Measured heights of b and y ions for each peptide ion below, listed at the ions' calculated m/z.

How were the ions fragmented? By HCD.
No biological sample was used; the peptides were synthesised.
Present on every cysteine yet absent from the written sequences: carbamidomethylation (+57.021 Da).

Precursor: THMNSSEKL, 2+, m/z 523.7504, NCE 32
m/z 132.102 (6.1) <y1>; m/z 239.114 (100.0) <b2>;
m/z 260.197 (32.3) <y2>; m/z 370.154 (33.8) <b3>;
m/z 389.239 (5.3) <y3>; m/z 458.203 (2.8) <b8²⁺>;
m/z 473.227 (37.1) <y8²⁺>; m/z 476.271 (5.3) <y4>;
m/z 484.197 (13.1) <b4>; m/z 563.304 (7.5) <y5>;
m/z 571.229 (10.2) <b5>; m/z 658.261 (12.2) <b6>;
m/z 677.346 (19.4) <y6>; m/z 787.304 (33.9) <b7>;
m/z 808.387 (68.1) <y7>; m/z 915.399 (5.1) <b8>;
m/z 945.446 (2.0) <y8>

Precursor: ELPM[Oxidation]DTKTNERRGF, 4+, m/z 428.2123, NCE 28
m/z 166.086 (13.1) <y1>; m/z 268.159 (2.1) <y4²⁺>;
m/z 332.680 (3.7) <y5²⁺>; m/z 370.200 (16.4) <y9³⁺>;
m/z 408.542 (2.3) <y10³⁺>; m/z 440.225 (6.3) <y7²⁺>;
m/z 457.554 (4.6) <y11³⁺>; m/z 489.905 (100.0) <y12³⁺>;
m/z 554.797 (3.4) <y9²⁺>; m/z 612.310 (10.0) <y10²⁺>;
m/z 685.828 (9.2) <y11²⁺>

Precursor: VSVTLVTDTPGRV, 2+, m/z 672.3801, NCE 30
m/z 118.086 (4.3) <y1>; m/z 187.108 (13.4) <b2>;
m/z 286.176 (4.1) <b3>; m/z 387.224 (16.2) <b4>;
m/z 428.262 (28.1) <y4>; m/z 529.309 (37.2) <y5>;
m/z 599.376 (2.5) <b6>; m/z 613.841 (7.8) <b12²⁺>;
m/z 622.846 (2.0) <y12²⁺>; m/z 644.336 (26.4) <y6>;
m/z 745.384 (100.0) <y7>; m/z 844.452 (86.9) <y8>;
m/z 957.536 (31.0) <y9>; m/z 1058.584 (33.9) <y10>;
m/z 1157.652 (7.6) <y11>; m/z 1244.684 (4.0) <y12>

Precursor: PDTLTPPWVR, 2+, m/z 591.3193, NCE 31
m/z 175.119 (4.5) <y1>; m/z 213.087 (24.2) <b2>;
m/z 274.187 (0.6) <y2>; m/z 314.135 (34.6) <b3>;
m/z 327.690 (3.5) <y5²⁺>; m/z 427.219 (7.8) <b4>;
m/z 460.267 (0.5) <y3>; m/z 528.266 (5.7) <b5>;
m/z 557.319 (5.7) <y4>; m/z 654.372 (100.0) <y5>;
m/z 755.420 (49.4) <y6>; m/z 868.504 (17.8) <y7>;
m/z 969.552 (27.1) <y8>; m/z 1084.579 (17.2) <y9>

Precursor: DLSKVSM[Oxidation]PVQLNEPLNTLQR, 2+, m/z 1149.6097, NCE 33
m/z 175.119 (16.8) <y1>; m/z 229.118 (11.0) <b2>;
m/z 303.178 (8.0) <y2>; m/z 316.150 (11.6) <b3>;
m/z 416.262 (7.7) <y3>; m/z 444.245 (16.8) <b4>;
m/z 517.309 (7.9) <y4>; m/z 543.314 (59.0) <b5>;
m/z 630.346 (20.6) <b6>; m/z 631.352 (17.2) <y5>;
m/z 744.436 (1.6) <y6>; m/z 761.423 (2.2) <y13²⁺>;
m/z 777.381 (21.0) <b7>; m/z 841.489 (81.0) <y7>;
m/z 970.532 (19.3) <y8>; m/z 973.502 (5.8) <b9>;
m/z 992.038 (9.1) <y17²⁺>; m/z 1035.554 (13.1) <y18²⁺>;
m/z 1084.575 (37.9) <y9>; m/z 1092.096 (2.2) <y19²⁺>;
m/z 1101.561 (6.3) <b10>; m/z 1197.659 (30.2) <y10>;
m/z 1325.717 (30.0) <y11>; m/z 1424.786 (6.6) <y12>;
m/z 1457.730 (2.3) <b13>; m/z 1521.838 (100.0) <y13>;
m/z 1668.874 (5.5) <y14>; m/z 1755.906 (8.2) <y15>